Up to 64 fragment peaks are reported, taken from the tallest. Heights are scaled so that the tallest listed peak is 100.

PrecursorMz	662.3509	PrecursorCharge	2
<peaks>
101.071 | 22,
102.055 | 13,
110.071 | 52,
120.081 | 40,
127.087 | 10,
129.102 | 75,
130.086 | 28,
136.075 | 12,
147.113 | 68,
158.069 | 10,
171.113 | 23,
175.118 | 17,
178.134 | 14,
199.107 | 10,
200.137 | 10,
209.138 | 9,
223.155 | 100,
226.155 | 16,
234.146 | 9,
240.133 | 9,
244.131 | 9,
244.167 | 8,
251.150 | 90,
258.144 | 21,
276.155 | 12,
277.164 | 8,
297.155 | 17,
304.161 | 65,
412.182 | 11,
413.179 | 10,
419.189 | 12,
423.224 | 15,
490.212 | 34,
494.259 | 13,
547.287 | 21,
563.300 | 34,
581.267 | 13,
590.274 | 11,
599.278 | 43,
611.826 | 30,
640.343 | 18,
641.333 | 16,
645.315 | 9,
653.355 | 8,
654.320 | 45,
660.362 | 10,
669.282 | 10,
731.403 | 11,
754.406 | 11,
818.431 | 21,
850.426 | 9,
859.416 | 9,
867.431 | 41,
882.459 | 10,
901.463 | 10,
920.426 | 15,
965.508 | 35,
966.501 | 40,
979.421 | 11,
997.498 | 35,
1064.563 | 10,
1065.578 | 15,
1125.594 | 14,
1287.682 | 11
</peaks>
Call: TPKDQIFAFEK 99%
Error: +0.1 ppm; Matched intensity: 33%; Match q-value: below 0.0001; From protein: Probable dual-specificity RNA methyltransferase RlmN (rlmN, A0ABN3ZBD7); Location: 317-327; Organism: Bacillus atrophaeus; Neutral mass: 1322.687 Da
Ion assignments: imm(Q) (101.071), imm(E) (102.055), imm(F) (120.081), y1-H2O (129.102), y1-NH3 (130.086), y1 (147.113), a2 (171.113), b2 (199.107), y2-H2O (258.144), y2 (276.155), y3 (423.224), y4 (494.259), y9^2+ (563.300), y10^2+ (611.826), y5 (641.333), y6 (754.406), y8 (997.498), y9 (1125.594)
Probable co-eluting peptide: HLPAQDEQVFSAIKDER/3 at m/z 661.67, with y1 (175.118), b2 (251.150), y2 (304.161), y3 (419.189), y6 (731.403), y7 (818.431), y8 (965.508)

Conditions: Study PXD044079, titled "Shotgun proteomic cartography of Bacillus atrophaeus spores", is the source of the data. The sample under study is from Bacillus atrophaeus ATCC 9372. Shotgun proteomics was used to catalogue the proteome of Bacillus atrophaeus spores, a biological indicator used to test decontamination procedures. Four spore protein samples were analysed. Experimental condition: strain: ATCC 9372; material: spores; extract: SDS-PAGE single band, trypsin digest. The digesting enzyme was trypsin. Instrument: Q Exactive HF.